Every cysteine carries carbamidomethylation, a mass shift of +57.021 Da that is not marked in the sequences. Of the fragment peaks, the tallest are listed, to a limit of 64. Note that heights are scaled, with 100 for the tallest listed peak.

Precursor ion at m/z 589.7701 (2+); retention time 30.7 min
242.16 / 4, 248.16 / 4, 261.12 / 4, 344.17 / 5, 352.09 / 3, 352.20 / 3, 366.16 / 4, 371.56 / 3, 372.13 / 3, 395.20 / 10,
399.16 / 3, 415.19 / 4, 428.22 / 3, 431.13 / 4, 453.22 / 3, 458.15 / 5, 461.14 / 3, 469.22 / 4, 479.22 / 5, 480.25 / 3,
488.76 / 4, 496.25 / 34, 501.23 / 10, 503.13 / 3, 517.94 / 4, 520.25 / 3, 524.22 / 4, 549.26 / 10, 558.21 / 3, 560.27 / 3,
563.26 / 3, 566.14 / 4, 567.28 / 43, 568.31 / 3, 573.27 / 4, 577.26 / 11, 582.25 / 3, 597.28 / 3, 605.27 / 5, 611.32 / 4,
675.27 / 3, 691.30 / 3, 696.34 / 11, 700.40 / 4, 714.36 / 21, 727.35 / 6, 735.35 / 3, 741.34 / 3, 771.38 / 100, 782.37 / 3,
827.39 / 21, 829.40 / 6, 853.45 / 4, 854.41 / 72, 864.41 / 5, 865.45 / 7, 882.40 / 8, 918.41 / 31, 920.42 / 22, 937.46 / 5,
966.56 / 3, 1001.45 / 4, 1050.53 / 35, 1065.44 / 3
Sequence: LM[Oxidation]M[Oxidation]GFATYGR
Estimated probability: 99%
Not ruled out: none close
Formula: C51H79N13O15S2 | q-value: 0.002 | Residues the ladder does not order: Y8-R10
Assigned peaks:
344.17: b3-CH4SO
395.20: y3
479.22: y4-NH3
496.25: y4
524.22: y9-H2O^2
567.28: y5
696.34: y6-H2O
714.36: y6
771.38: y7
854.41: y8-CH4SO
918.41: y8
1001.45: y9-CH4SO
1065.44: y9

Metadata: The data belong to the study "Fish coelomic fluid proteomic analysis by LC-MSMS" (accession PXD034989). Protein cleavage by trypsin. Instrument used: timsTOF Pro.